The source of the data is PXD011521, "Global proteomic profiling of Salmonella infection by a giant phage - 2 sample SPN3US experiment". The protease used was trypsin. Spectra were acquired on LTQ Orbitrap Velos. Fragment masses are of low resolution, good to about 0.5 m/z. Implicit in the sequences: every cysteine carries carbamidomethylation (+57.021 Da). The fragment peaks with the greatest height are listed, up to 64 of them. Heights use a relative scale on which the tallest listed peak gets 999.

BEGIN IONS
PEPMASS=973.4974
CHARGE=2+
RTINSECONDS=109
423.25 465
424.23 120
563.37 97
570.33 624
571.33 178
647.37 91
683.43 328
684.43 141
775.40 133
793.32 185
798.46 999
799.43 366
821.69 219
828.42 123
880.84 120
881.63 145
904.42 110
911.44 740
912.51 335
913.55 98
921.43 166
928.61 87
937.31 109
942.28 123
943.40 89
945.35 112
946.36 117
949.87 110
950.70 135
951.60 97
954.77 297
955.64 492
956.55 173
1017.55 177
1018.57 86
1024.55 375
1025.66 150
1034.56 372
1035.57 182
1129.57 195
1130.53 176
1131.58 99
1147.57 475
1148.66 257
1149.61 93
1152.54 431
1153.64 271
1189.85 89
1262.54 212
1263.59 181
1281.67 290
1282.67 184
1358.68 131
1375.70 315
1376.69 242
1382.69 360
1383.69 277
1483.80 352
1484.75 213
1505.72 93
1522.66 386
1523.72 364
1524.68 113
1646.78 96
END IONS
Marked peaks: 423.25: y3 | 570.33: y4 | 683.43: y5 | 798.46: y6 | 911.44: y7 | 1024.55: y8 | 1152.54: y9 | 1281.67: y10 | 1382.69: y11 | 1483.80: y12 | 1646.78: y13 | 880.84: y14++ | 563.37: b5 | 793.32: b7 | 921.43: b8 | 1034.56: b9 | 1147.57: b10 | 1262.54: b11 | 1375.70: b12 | 1522.66: b13 | 928.61: y15-H2O++ | 647.37: b6-NH3 | 775.40: b7-H2O | 904.42: b8-NH3 | 1017.55: b9-NH3 | 1129.57: b10-H2O | 1358.68: b12-NH3 | 1505.72: b13-NH3 | 424.23: y3 13C | 571.33: y4 13C | 684.43: y5 13C | 799.43: y6 13C | 912.51: y7 13C | 1018.57: b9-NH3 13C | 1025.66: y8 13C | 1035.57: b9 13C | 1148.66: b10 13C | 1153.64: y9 13C | 1263.59: b11 13C | 1282.67: y10 13C | 1376.69: b12 13C | 1383.69: y11 13C | 1484.75: y12 13C | 1523.72: b13 13C
Suggested sequence: ALNYTTEQILDLFFEK at M+1
ID confidence: 0.90
Modified residues: none
Explained intensity: 80%
Bonds covered: 12 of 15
Precursor neutral mass: 1944.980 Da (M+1 peak)
Order not fixed by the main ion series: A1-L2, F14-K16